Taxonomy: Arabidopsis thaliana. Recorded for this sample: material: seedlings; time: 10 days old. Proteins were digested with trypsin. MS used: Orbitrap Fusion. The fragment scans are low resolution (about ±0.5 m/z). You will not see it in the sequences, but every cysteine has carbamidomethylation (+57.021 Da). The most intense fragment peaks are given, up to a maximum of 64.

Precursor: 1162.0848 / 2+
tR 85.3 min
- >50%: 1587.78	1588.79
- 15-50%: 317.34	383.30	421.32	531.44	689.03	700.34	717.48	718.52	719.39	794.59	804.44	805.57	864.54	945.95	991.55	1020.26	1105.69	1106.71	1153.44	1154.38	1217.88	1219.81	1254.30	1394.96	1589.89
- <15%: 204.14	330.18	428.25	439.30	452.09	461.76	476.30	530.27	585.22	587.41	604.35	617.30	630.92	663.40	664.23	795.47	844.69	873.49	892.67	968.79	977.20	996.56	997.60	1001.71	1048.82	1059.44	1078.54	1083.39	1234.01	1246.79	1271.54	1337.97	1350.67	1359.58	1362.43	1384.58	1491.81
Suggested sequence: YIGSLTTPPCSENVSWTILGK (fairly high)
Molecular formula: C104H163N25O33S | Precursor error: -0.7 ppm | Backbone bonds with an ion: 7 of 20 | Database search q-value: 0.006
Ion assignments: 204.14 y2; 317.34 y3; 421.32 b4; 531.44 y5; 617.30 b6-H2O or y11++; 717.48 y6; 718.52 b7-H2O; 719.39 b7-H2O iso1; 794.59 y14++; 804.44 y7; 805.57 a8; 1153.44 precursor-H2O++; 1587.78 y14; 1588.79 y14 iso1